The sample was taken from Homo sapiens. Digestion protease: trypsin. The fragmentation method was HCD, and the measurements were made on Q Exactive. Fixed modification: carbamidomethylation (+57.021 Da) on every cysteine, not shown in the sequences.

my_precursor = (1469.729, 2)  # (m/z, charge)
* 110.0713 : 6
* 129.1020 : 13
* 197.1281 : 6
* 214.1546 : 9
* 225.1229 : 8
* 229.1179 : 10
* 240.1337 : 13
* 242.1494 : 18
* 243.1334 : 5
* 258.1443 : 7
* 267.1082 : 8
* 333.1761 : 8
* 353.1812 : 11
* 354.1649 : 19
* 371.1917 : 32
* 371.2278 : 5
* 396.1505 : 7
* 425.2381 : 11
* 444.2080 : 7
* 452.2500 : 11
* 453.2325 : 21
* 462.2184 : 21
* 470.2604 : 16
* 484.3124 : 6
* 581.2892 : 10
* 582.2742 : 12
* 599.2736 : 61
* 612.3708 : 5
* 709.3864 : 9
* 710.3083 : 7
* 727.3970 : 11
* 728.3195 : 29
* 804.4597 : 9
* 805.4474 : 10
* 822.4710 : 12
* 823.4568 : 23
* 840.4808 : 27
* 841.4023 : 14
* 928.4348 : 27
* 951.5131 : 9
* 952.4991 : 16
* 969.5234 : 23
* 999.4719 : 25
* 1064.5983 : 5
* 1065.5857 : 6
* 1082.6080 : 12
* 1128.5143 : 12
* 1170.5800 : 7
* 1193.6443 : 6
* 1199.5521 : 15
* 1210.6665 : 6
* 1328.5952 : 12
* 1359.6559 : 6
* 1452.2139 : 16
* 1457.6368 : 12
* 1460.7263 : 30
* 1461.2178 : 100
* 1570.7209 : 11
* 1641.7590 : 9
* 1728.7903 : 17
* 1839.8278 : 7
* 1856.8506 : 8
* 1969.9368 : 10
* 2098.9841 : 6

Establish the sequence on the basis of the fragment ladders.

The 2+ precursor ion, m/z 1469.729, has neutral mass 2937.443 Da.

In the y series, reading runs from the C-terminus and begins at water plus a proton (19.018):
y ion 333.1761: +314.1583 = maybe K + W; order not shown
y ion 462.2184: +129.0423 = E
y ion 599.2736: +137.0552 = H
y ion 728.3195: +129.0459 = E
y ion 841.4023: +113.0828 = L/I
y ion 928.4348: +87.0325 = S
y ion 999.4719: +71.0371 = A
y ion 1128.5143: +129.0424 = E
y ion 1199.5521: +71.0378 = A
y ion 1328.5952: +129.0431 = E
y ion 1457.6368: +129.0416 = E
y ion 1570.7209: +113.0841 = L/I
y ion 1641.7590: +71.0381 = A
y ion 1728.7903: +87.0313 = S
y ion 1856.8506: +128.0603 = Q
y ion 1969.9368: +113.0862 = L/I
y ion 2098.9841: +129.0473 = E
End of the y ladder to MH+: 839.47 = unidentified residues

The b-ion series, read from the N-terminus, with a start of 1.007 (one proton):
b2 242.1494: +241.1421 = maybe L/I + Q; order not shown
b3 371.1917: +129.0423 = E
b4 470.2604: +99.0687 = V
b6 727.3970: +257.1366 = maybe E + K, or R + T; order not shown
b7 840.4808: +113.0838 = L/I
b8 969.5234: +129.0426 = E
b9 1082.6080: +113.0846 = L/I
b10 1210.6665: +128.0585 = Q

Putting the steps together: {241.1421}EV{257.1366}LELQSALEEAEASLEHE{314.1583}. This is not a full sequence. Each L may be isoleucine.

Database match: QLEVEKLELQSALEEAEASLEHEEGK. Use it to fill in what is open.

241.1421 = QL (calculated 241.143)
257.1366 = EK (calculated 257.138)
314.1583 = EGK (calculated 314.159)
Calculated mass 2937.445 Da; observed 2937.443 Da.

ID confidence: 0.99
Ions assigned: 110.0713 -> immonium H, 129.1020 -> y1-H2O, 214.1546 -> a2, 225.1229 -> b2-NH3, 229.1179 -> internal EV, 240.1337 -> internal EK-H2O, 242.1494 -> b2, 243.1334 -> internal LE, 258.1443 -> internal EK, 267.1082 -> internal EH, 333.1761 -> y3, 353.1812 -> b3-H2O, 354.1649 -> b3-NH3, 371.1917 -> b3, 371.2278 -> internal EKL, 396.1505 -> internal EHE, 444.2080 -> y4-H2O, 452.2500 -> b4-H2O, 453.2325 -> b4-NH3, 462.2184 -> y4, 470.2604 -> b4, 484.3124 -> internal KLEL, 581.2892 -> b5-H2O, 582.2742 -> b5-NH3, 599.2736 -> y5, 709.3864 -> b6-H2O, 710.3083 -> y6-H2O, 727.3970 -> b6, 728.3195 -> y6, 822.4710 -> b7-H2O, 823.4568 -> b7-NH3, 840.4808 -> b7, 841.4023 -> y7, 928.4348 -> y8, 951.5131 -> b8-H2O, 952.4991 -> b8-NH3, 969.5234 -> b8, 999.4719 -> y9, 1064.5983 -> b9-H2O, 1065.5857 -> b9-NH3, 1082.6080 -> b9, 1128.5143 -> y10, 1193.6443 -> b10-NH3, 1199.5521 -> y11, 1210.6665 -> b10, 1328.5952 -> y12, 1359.6559 -> b24-NH3²⁺, 1457.6368 -> y13, 1460.7263 -> precursor-H2O²⁺, 1461.2178 -> precursor-NH3²⁺, 1570.7209 -> y14, 1641.7590 -> y15, 1728.7903 -> y16, 1839.8278 -> y17-NH3, 1856.8506 -> y17, 1969.9368 -> y18, 2098.9841 -> y19